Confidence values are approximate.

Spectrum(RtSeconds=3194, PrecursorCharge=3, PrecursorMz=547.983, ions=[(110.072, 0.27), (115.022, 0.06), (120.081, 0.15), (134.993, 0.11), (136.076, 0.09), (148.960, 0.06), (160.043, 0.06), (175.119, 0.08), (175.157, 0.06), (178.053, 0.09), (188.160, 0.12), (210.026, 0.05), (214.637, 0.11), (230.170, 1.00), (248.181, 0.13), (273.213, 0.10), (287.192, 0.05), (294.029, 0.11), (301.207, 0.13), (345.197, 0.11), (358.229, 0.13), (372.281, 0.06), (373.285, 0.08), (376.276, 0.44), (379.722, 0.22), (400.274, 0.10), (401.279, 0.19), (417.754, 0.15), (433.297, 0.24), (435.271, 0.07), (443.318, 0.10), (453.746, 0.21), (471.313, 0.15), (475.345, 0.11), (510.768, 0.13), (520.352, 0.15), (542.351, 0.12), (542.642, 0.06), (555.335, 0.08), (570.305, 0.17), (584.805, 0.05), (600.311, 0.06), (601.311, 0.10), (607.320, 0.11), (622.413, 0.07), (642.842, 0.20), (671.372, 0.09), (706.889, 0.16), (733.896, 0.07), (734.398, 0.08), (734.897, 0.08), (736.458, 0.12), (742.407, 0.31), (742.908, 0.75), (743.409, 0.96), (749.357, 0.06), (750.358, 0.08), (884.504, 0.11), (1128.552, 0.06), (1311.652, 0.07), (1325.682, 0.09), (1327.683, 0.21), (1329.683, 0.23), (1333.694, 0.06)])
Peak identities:
120.08  F immonium
230.17  intact tag
273.21  a1
301.21  b1
358.23  b2
376.28  y1
443.32  a3
471.31  b3
475.35  y2
542.35  b4
622.41  y3
671.37  y10^2
736.46  y4
Ranking:
1. [TMT6plex]-AGIALNDNFVK[TMT6plex] with a sodium ion in place of a proton (+21.982 Da); the site is not settled (90%)
Taxon: Homo sapiens; Neutral mass: 1640.927 Da

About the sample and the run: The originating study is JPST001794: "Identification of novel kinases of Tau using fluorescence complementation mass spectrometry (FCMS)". Sample source (organism): Homo sapiens. The sample: treatment: in vitro phosphorylation by ZAP70. Cleaved with trypsin.